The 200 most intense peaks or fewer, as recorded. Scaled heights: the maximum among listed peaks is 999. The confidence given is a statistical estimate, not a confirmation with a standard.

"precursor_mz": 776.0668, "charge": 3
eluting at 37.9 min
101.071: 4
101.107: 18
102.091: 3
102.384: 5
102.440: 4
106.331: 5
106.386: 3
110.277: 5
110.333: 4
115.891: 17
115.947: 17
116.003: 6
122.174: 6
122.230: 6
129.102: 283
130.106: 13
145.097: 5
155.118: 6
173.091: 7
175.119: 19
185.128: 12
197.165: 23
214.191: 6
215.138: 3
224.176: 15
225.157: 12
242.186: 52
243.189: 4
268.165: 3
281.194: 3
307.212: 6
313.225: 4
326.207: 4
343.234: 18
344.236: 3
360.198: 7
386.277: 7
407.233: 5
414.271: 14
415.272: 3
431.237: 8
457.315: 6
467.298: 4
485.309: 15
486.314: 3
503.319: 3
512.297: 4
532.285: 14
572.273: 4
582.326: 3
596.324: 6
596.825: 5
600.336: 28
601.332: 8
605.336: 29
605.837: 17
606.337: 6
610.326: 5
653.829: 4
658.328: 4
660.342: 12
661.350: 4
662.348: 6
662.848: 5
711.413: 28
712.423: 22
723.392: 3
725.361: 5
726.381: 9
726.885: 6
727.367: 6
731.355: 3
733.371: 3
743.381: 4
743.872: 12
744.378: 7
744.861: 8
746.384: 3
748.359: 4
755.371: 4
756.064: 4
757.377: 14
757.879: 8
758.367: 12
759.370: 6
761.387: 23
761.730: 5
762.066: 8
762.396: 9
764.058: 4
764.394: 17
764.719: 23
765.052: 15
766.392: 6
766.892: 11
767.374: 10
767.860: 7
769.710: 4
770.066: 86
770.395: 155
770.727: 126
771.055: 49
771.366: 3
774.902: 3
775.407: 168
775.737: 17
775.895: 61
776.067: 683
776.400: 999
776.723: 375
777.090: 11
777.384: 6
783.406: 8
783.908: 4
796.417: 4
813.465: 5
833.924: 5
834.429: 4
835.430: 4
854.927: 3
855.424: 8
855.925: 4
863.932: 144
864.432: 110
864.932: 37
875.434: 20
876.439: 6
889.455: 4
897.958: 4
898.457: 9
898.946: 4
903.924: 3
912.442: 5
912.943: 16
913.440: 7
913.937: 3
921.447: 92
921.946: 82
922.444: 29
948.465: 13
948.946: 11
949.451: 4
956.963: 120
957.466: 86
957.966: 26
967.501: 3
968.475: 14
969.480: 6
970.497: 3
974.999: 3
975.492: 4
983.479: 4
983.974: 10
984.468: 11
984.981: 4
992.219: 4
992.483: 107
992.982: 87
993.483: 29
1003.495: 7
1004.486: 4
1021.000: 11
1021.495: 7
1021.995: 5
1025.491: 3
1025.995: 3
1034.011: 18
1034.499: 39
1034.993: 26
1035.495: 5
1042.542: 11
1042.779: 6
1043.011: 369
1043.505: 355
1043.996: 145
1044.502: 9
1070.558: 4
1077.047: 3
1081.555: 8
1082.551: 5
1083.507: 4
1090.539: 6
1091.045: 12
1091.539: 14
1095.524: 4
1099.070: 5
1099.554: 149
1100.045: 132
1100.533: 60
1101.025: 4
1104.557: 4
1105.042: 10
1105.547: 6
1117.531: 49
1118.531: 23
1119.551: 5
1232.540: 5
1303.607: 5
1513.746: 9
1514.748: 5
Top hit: KLTAAN(deam)GRPIADNQNTQTAGQR
Estimated confidence: 99%
Competing matches: none
Mods: deamidation on N6
Elemental formula: C94H160N34O35
Theoretical neutral mass: 2325.1785 Da
Precursor error: +0.0 ppm
Explained intensity: 72%
Bonds covered: 19 of 21
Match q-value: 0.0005
Interpreted peaks: 101.07 (Imm-Q), 101.11 (a1), 145.10 (internal-TA-CO), 173.09 (internal-TA), 175.12 (y1), 185.13 (internal-IA), 214.19 (a2), 215.14 (internal-LT), 224.18 (b2-H2O), 225.16 (b2-NH3), 242.19 (b2), 243.19 (b2 iso1), 326.21 (b3-NH3), 343.23 (b3), 344.24 (b3 iso1), 360.20 (y3), 386.28 (a4), 407.23 (b8++), 414.27 (b4), 415.27 (b4 iso1), 431.24 (y4), 457.32 (a5), 467.30 (b5-H2O), 485.31 (b5), 486.31 (b5 iso1), 512.30 (b10++), 532.29 (y5), 582.33 (b6-H2O), 596.32 (b12-H2O++), 596.83 (b12-H2O++ iso1), 600.34 (b6), 605.34 (b12++), 605.84 (b12++ iso1), 606.34 (b12++ iso2), 653.83 (b13-NH3++), 660.34 (y6), 661.35 (y6 iso1), 662.35 (b13++), 662.85 (b13++ iso1), 726.38 (b14++), 726.89 (b14++ iso1), 733.37 (y21+++), 743.38 (y7-H2O), 748.36 (y14-H2O++), 757.38 (y14++), 757.88 (y14++ iso1), 761.39 (y7), 762.40 (y7 iso1), 770.07 (precursor-H2O+++), 770.40 (precursor-NH3+++), 770.73 (precursor-NH3+++ iso1), 771.06 (precursor-NH3+++ iso2), 776.07 (precursor+++), 776.40 (precursor+++ iso1), 783.41 (b15++), 783.91 (b15++ iso1), 796.42 (b8-NH3), 813.47 (b8), 833.92 (b16++), 834.43 (b16++ iso1), 835.43 (y15++), 854.93 (y16-H2O++), 855.42 (y16-NH3++), 855.93 (y16-NH3++ iso1), 863.93 (y16++), 864.43 (y16++ iso1), 864.93 (y16++ iso2), 875.43 (y8), 876.44 (y8 iso1), 889.46 (b17-NH3++), 897.96 (b17++), 898.46 (b17++ iso1), 912.44 (y17-H2O++), 912.94 (y17-NH3++), 913.44 (y17-NH3++ iso1), 913.94 (y17-NH3++ iso2), 921.45 (y17++), 921.95 (y17++ iso1), 922.44 (y17++ iso2), 948.47 (b18++), 956.96 (y18++), 957.47 (y18++ iso1), 957.97 (y18++ iso2), 975.00 (b19-H2O++), 975.49 (b19-H2O++ iso1), 983.48 (y19-H2O++), 983.97 (y19-NH3++), 984.47 (y19-NH3++ iso1), 992.48 (y19++), 992.98 (y19++ iso1), 993.48 (y19++ iso2), 1003.50 (y9), 1034.01 (y20-H2O++), 1034.50 (y20-NH3++), 1034.99 (y20-NH3++ iso1), 1035.50 (y20-NH3++ iso2), 1043.01 (y20++), 1043.51 (y20++ iso1), 1090.54 (y21-H2O++), 1091.05 (y21-NH3++), 1091.54 (y21-NH3++ iso1), 1099.55 (y21++), 1117.53 (y10), 1118.53 (y10 iso1), 1232.54 (y11), 1303.61 (y12), 1513.75 (y14), 1514.75 (y14 iso1)

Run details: Proteolysis: trypsin. The instrument in this experiment was Orbitrap Exploris 480; ions were fragmented by HCD.